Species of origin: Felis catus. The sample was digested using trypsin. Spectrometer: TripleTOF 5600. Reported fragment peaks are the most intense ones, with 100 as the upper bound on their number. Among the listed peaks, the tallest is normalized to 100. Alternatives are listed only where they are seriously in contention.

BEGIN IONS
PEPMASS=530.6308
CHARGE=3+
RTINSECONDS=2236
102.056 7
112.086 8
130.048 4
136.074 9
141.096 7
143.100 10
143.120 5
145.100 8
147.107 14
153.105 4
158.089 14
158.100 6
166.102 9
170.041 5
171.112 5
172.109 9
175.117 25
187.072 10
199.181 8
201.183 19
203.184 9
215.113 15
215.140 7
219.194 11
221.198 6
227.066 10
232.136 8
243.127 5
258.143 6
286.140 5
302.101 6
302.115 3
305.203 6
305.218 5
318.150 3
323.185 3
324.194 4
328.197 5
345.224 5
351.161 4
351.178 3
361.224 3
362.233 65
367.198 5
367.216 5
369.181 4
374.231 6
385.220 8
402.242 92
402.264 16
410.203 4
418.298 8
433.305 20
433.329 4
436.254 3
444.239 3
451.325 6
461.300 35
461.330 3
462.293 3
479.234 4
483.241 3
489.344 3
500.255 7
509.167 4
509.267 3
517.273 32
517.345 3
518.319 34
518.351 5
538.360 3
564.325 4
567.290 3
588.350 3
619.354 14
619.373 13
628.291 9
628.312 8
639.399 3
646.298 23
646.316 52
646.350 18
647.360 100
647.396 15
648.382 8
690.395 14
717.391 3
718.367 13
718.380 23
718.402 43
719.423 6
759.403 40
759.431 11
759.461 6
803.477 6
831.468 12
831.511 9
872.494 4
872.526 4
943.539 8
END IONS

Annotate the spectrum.
| m/z | ion |
|---|---|
| 175.117 | y1 |
| 232.136 | y2 |
| 345.224 | y3 |
| 402.242 | y4 |
| 517.273 | y5 |
| 646.316 | y6 |
| 759.403 | y7 |
| 872.494 | y8 |
| 943.539 | y9 |
| 362.233 | b1 |
| 461.300 | b2 |
| 518.319 | b3 |
| 647.360 | b4 |
| 718.402 | b5 |
| 158.089 | y1-17 |
| 215.113 | y2-17 |
| 328.197 | y3-17 |
| 385.220 | y4-17 |
| 500.255 | y5-17 |
| 628.312 | y6-18 |
| 433.305 | a2 |
| 619.373 | a4 |
| 171.112 | int GL |
| 187.072 | int GE |
| 286.140 | int VGE |
| 102.056 | E immonium |
| 112.086 | R-17 immonium |

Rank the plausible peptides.
(itraq8)-GVGEALLEDGLGR
ID confidence: very strong

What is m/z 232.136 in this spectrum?
The peak at m/z 232.136 is the ion y2, which here means the last 2 residues (GR), charge 1+.